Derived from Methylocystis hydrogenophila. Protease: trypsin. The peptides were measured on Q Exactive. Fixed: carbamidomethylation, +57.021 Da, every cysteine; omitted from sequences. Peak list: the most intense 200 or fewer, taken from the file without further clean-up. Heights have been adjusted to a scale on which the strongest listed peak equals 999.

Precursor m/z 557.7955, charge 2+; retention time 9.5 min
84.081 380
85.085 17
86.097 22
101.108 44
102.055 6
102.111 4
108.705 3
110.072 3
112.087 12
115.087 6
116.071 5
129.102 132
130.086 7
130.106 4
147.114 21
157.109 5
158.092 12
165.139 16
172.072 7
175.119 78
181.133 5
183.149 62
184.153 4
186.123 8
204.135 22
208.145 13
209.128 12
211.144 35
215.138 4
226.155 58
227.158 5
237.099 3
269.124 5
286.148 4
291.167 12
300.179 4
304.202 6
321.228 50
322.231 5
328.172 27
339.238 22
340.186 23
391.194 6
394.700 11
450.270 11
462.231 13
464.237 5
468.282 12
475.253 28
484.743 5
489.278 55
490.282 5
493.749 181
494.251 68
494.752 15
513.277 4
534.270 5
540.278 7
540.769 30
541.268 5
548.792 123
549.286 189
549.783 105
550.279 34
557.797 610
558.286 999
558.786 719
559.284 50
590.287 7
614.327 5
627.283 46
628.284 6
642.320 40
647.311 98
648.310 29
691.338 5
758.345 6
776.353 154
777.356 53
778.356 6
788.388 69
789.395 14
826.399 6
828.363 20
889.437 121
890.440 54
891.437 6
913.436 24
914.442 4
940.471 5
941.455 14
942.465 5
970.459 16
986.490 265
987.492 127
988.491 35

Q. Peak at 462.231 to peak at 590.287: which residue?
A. They sit 128.056 apart, and that matches glutamine (Q) (residue mass 128.059).

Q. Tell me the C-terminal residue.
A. Arginine, i.e. R.

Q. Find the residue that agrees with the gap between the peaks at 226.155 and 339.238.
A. The peaks are 113.083 apart, matching leucine or isoleucine (L/I) with residue mass 113.084.

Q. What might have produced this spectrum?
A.
  KPLEGQASER, probability 0.99

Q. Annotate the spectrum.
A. {"175.12": "y1", "391.19": "y3", "462.23": "y4", "590.29": "y5", "647.31": "y6", "776.35": "y7", "889.44": "y8", "986.49": "y9", "493.75": "y9^2", "226.16": "b2", "339.24": "b3", "468.28": "b4", "940.47": "b9", "157.11": "y1-H2O", "158.09": "y1-NH3", "286.15": "y2-H2O", "758.35": "y7-H2O", "484.74": "y9-H2O^2", "208.15": "b2-H2O", "209.13": "b2-NH3", "321.23": "b3-H2O", "450.27": "b4-H2O", "101.11": "a1", "548.79": "precursor-H2O^2", "549.29": "precursor-NH3^2", "557.80": "precursor^2", "183.15": "internal PL-CO", "211.14": "internal PL", "340.19": "internal PLE", "84.08": "imm K-NH3", "86.10": "imm L/I", "102.06": "imm E", "112.09": "imm R-NH3", "85.09": "imm K-NH3+i", "102.11": "a1+i", "184.15": "internal PL-CO+i", "227.16": "b2+i", "322.23": "b3-H2O+i", "494.25": "y9^2+i", "494.75": "y9^2+2i", "549.78": "precursor-NH3^2+i", "648.31": "y6+i", "777.36": "y7+i", "778.36": "y7+2i", "890.44": "y8+i", "891.44": "y8+2i", "987.49": "y9+i", "988.49": "y9+2i"}